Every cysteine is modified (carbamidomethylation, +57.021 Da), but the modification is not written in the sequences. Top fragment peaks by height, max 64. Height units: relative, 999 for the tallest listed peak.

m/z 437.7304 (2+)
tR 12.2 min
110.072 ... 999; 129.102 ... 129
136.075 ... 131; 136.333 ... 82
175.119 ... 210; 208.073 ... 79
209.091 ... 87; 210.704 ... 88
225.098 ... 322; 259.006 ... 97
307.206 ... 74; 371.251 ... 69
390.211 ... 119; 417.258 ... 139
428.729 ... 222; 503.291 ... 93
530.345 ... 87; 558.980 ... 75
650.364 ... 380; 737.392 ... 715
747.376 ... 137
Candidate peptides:
1. HSFLSQR - very high
Monoisotopic mass: 873.4457 Da | Mass error: +0.6 ppm | Share of listed intensity explained: 71% | Cleavages seen: 5 of 6 | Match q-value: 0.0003 | Neutral mass: 873.446 Da
Labelled peaks: y(1) = 175.12, y(3) = 390.21, y(4) = 503.29, y(5) = 650.36, y(6) = 737.39, b(2) = 225.10, prec-18^2 = 428.73, immonium H = 110.07

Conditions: The sample originates from Homo sapiens. Conditions of this sample: material: nucleus pulposus cells; treatment: antibody immunoprecipitation; extract: co-immunoprecipitate, SDS-PAGE in-gel digest. Peptides were generated by digestion with trypsin. MS instrument: Q Exactive | fragmentation: HCD.